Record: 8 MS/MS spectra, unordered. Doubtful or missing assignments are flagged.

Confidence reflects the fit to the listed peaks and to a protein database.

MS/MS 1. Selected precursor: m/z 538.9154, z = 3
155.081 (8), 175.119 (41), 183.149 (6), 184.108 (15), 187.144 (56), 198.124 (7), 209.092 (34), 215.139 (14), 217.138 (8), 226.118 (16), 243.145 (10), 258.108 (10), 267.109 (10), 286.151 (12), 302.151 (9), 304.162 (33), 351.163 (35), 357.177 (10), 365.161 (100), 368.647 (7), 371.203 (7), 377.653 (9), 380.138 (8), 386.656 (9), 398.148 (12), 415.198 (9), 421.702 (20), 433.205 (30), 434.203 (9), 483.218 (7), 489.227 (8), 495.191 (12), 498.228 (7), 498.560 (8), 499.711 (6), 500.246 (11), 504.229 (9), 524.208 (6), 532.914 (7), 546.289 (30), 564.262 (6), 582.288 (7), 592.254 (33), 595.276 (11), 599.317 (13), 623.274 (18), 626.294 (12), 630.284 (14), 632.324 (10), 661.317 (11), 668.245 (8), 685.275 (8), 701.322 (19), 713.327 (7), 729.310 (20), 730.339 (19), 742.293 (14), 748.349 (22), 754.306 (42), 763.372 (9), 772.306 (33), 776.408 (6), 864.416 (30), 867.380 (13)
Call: NKQEVMISDLEER with an aluminium ion in place of three protons (+23.958 Da); the site is not settled (0.90)
Organism: Homo sapiens; Neutral mass: 1613.724 Da
Identified fragments:
175.119  y1+
304.162  y2+
772.306  y6+
546.289  y4+
433.205  y3+
226.118  b2-NH3+
599.317  b5+
867.380  y7-H2O+
286.151  y2-H2O+
500.246  b4+
357.177  internal QEV
243.145  b2+
386.656  y6++
377.653  y6-H2O++
415.198  y3-H2O+
685.275  y5+
668.245  y5-NH3+
532.914  precursor-H2O+++
483.218  b4-NH3+
371.203  b3+
582.288  b5-NH3+
713.327  b6-NH3+
499.711  y8-H2O++

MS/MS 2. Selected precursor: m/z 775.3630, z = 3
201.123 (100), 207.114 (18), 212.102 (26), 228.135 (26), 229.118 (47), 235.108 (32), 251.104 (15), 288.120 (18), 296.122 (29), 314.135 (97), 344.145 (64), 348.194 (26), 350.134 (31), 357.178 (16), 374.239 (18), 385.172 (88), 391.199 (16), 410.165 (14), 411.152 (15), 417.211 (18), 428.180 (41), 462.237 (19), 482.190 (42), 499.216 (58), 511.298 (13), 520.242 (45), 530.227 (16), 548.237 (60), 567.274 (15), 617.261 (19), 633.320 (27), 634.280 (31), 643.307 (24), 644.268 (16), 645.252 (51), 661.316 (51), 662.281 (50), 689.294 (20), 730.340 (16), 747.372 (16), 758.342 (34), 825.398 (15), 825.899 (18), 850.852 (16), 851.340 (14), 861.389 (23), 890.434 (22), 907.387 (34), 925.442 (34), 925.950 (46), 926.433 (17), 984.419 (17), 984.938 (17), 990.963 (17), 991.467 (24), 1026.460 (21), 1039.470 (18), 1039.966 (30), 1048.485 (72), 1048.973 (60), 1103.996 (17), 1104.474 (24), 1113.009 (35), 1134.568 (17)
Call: VEDMAELTC[+57.0215]LNEASVLHNLK and a potassium ion in place of a proton (+37.956 Da), position not fixed by the fragments (0.40)
Neutral mass: 2323.067 Da
Identified fragments:
201.123  a2+
1048.485  y18++
344.145  b3+
229.118  b2+
925.950  y16++ 13C
1113.009  y19++
925.442  y16++
1039.966  y18-NH3++
1104.474  y19-NH3++
991.467  y17++ 13C
374.239  y3+
825.899  y14++ 13C
1039.470  y18-H2O++
1103.996  y19-H2O++
990.963  y17++
825.398  y14++
511.298  y4+

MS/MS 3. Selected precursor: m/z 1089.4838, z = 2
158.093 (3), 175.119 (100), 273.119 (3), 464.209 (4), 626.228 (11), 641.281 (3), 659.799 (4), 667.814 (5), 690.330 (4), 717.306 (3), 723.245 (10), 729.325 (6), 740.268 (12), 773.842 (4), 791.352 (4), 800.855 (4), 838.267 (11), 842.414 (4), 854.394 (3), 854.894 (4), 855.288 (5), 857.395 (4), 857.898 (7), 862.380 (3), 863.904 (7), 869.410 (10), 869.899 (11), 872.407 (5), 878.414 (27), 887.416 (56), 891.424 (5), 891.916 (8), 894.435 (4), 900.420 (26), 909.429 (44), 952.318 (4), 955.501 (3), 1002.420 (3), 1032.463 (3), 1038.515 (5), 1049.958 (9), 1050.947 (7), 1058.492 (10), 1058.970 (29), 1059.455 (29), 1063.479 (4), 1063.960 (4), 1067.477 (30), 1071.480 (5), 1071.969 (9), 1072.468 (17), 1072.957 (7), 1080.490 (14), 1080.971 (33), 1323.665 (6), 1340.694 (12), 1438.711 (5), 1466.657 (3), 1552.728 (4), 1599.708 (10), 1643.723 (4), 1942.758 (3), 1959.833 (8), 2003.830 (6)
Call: NMDPLNDNVATLLHQSSDR with a calcium ion in place of two protons (+37.947 Da) (unlocalised) (0.90)
Organism: Homo sapiens; Neutral mass: 2176.953 Da
Identified fragments:
175.119  y1+
1080.971  precursor-NH3++
1080.490  precursor-H2O++
1340.694  y12+
838.267  b7+
723.245  b6+
729.325  y6+
2003.830  b18+
1323.665  y12-NH3+
1038.515  y9-H2O+
1438.711  y13-NH3+
952.318  b8+
464.209  y4+
1552.728  y14-NH3+
842.414  y7+
1002.420  b18++
955.501  y8+
1032.463  y18++
273.119  y2-NH3+
158.093  y1-NH3+

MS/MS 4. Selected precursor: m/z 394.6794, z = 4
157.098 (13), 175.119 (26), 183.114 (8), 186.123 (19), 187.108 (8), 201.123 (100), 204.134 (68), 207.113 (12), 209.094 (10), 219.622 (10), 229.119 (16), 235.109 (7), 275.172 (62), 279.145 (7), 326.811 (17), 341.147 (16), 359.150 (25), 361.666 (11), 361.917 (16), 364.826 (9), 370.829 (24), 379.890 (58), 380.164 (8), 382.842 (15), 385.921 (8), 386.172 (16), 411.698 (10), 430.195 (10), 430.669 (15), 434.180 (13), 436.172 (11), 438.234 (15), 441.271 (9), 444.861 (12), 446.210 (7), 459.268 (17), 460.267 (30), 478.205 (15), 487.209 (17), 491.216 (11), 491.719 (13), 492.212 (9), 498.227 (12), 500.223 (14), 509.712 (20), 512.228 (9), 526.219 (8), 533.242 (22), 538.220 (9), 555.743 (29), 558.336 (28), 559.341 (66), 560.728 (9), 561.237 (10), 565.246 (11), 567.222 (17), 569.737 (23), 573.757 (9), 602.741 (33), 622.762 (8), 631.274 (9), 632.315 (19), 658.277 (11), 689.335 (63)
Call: no peptide assigned
Neutral mass: 1574.688 Da

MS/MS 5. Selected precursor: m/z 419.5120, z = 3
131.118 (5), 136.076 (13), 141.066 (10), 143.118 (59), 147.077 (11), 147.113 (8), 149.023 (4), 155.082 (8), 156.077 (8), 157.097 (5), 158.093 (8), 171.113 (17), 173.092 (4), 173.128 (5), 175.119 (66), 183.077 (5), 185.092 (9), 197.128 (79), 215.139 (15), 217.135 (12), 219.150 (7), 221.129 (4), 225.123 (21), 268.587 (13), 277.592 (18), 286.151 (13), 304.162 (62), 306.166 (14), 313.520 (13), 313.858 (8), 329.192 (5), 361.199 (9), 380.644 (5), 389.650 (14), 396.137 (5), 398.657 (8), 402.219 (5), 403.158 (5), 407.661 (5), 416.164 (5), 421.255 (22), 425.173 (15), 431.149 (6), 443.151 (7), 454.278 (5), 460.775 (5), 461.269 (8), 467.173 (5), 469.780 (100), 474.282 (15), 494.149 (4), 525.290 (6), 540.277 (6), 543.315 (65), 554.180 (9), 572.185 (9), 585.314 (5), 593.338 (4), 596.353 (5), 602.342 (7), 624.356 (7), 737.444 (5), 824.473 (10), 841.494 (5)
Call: ELEAELEDER with an aluminium ion in place of three protons (+23.958 Da) (unlocalised) (0.90)
Organism: Homo sapiens; Neutral mass: 1255.514 Da
Identified fragments:
175.119  y1+
304.162  y2+
225.123  b2-H2O+
277.592  y4-H2O++
215.139  a2+
286.151  y2-H2O+
572.185  y4+
554.180  y4-H2O+
398.657  y6-H2O++
158.093  y1-NH3+
443.151  y3+
407.661  y6++

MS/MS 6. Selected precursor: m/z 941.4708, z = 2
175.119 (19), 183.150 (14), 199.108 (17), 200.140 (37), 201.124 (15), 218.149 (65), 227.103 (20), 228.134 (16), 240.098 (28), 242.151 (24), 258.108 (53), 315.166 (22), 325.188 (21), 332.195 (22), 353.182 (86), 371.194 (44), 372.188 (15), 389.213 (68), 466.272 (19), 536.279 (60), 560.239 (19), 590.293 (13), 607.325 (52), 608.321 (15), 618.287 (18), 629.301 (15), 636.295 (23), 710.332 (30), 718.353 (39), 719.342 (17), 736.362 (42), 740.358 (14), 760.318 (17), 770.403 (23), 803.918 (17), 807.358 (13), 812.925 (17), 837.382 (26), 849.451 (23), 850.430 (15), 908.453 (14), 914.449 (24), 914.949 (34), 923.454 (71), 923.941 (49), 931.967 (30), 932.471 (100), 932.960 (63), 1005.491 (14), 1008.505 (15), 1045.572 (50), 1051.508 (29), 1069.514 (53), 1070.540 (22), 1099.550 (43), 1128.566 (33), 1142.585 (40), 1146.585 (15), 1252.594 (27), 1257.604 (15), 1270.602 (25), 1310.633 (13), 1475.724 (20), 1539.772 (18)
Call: no peptide assigned
Neutral mass: 1880.927 Da

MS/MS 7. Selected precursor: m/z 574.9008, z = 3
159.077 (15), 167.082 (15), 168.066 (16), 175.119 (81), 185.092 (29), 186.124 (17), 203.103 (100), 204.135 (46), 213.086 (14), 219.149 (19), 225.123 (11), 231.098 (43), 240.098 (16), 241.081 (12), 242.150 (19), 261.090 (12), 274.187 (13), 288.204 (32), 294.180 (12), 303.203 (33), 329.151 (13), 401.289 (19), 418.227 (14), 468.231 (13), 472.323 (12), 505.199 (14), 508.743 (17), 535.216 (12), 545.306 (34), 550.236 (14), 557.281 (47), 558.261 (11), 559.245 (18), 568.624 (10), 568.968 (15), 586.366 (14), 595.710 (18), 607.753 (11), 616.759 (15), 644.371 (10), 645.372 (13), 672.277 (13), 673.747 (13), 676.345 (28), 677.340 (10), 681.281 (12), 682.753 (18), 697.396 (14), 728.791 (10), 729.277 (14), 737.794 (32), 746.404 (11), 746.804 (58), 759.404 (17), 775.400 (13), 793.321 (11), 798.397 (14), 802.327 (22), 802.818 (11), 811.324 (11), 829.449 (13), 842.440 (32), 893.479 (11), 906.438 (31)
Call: TEMEDLMSSKDDVGK plus a calcium ion in place of two protons (+37.947 Da), site not determined (0.90)
Organism: Homo sapiens; Neutral mass: 1721.681 Da
Identified fragments:
203.103  a2+
746.804  y13++
204.135  y2+
231.098  b2+
303.203  y3+
737.794  y13-H2O++
802.327  y14-H2O++
559.245  y10++
186.124  y2-H2O+
616.759  y11++
550.236  y10-H2O++
213.086  b2-H2O+
418.227  y4+
672.277  y12-H2O++
681.281  y12++
607.753  y11-H2O++
802.818  y14-NH3++
811.324  y14++

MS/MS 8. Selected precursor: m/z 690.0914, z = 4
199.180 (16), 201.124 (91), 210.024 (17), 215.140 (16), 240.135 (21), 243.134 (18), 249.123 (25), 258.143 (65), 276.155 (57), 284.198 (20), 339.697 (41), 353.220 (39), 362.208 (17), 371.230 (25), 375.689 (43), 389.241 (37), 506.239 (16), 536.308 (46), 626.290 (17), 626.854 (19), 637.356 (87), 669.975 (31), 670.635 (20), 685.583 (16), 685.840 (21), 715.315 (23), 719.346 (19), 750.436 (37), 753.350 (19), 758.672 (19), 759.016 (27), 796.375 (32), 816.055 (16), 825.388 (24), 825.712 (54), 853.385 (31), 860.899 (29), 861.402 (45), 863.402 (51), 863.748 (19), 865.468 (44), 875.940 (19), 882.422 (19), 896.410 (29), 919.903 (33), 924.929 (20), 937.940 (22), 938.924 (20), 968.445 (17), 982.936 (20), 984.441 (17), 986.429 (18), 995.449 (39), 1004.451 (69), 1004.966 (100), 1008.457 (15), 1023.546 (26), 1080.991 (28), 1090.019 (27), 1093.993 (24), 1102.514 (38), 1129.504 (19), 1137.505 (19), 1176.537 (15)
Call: GIISILDEEC[+57.0215]LRPGEATDLTFLEK and a potassium ion in place of a proton (+37.956 Da), position not fixed by the fragments (0.90)
Organism: Homo sapiens; Neutral mass: 2756.336 Da
Identified fragments:
201.124  internal IS
637.356  y5+
1004.451  b18++
258.143  y2-H2O+
276.155  y2+
536.308  y4+
861.402  b8-H2O+
865.468  y7+
353.220  b4-H2O+
995.449  b18-H2O++
1102.514  b20-H2O++
389.241  y3+
750.436  y6+
796.375  b14++
860.899  b15++
896.410  b16++
1080.991  y18++
249.123  internal TF
371.230  b4+
825.388  y21+++
937.940  b17-H2O++
685.840  precursor-NH3++++
284.198  b3+
719.346  b12++
758.672  y19+++
1137.505  y19++
243.134  internal LE
362.208  internal LTF
215.140  internal LT
685.583  precursor-H2O++++
1008.457  b9+
1176.537  b21-NH3++

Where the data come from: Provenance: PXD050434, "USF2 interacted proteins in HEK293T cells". The biological source of the sample is Homo sapiens. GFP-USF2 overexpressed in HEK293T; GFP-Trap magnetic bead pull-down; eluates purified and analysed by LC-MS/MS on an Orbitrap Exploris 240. Experimental condition: strain: HEK293T; material: cells; genotype: overexpression of GFP-USF2; treatment: GFP-Trap pull-down (bait GFP-USF2); extract: GFP-Trap eluate. The peptides come from proteins digested with trypsin. Instrument: Orbitrap Exploris 240, HCD.